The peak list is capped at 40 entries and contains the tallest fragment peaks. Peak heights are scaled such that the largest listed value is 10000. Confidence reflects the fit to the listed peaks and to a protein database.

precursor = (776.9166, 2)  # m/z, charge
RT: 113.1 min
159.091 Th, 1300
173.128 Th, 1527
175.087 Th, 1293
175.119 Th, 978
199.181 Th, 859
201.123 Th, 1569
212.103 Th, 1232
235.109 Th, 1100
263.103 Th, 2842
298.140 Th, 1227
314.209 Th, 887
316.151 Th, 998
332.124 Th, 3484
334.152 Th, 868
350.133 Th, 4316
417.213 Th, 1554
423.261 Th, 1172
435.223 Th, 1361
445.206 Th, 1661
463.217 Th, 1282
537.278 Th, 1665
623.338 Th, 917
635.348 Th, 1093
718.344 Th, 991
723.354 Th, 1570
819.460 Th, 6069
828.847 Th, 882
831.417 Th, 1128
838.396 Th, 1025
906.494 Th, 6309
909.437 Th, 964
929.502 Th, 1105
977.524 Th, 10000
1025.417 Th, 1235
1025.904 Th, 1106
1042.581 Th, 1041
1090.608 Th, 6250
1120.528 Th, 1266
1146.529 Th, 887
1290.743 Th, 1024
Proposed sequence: FDSLLASPVAEYLK
Estimated probability: 0.99
Mods: none; Chemical formula: C73H113N15O22; Calculated monoisotopic mass: 1551.8185 Da; Explained intensity: 71%; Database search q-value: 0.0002; Protein's organism: Cricetulus griseus; Peptide ends: one end was not made by the enzyme; Order taken from the database: F1-D2, A10-E11, Y12-K14
Annotated peaks: 173.13 int. SL-CO | 201.12 int. SL | 235.11 a2 | 263.10 b2 | 298.14 int. DSL-H2O | 314.21 int. SLL | 316.15 int. DSL | 332.12 b3-H2O | 350.13 b3 | 423.26 y3 | 435.22 a4 | 445.21 b4-H2O | 463.22 b4 | 623.34 y5 | 819.46 y7 | 831.42 b8 | 906.49 y8 | 977.52 y9 | 1090.61 y10 | 1290.74 y12

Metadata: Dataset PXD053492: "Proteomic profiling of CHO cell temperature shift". The sample was obtained from Cricetulus griseus. Conditions of this sample: strain: CHO-K1 (monoclonal antibody producing); material: cells; medium: SFM-II; treatment: temperature shift to 31 °C. Digestion: trypsin. The fragmentation method was HCD, and the measurements were made on Orbitrap Eclipse.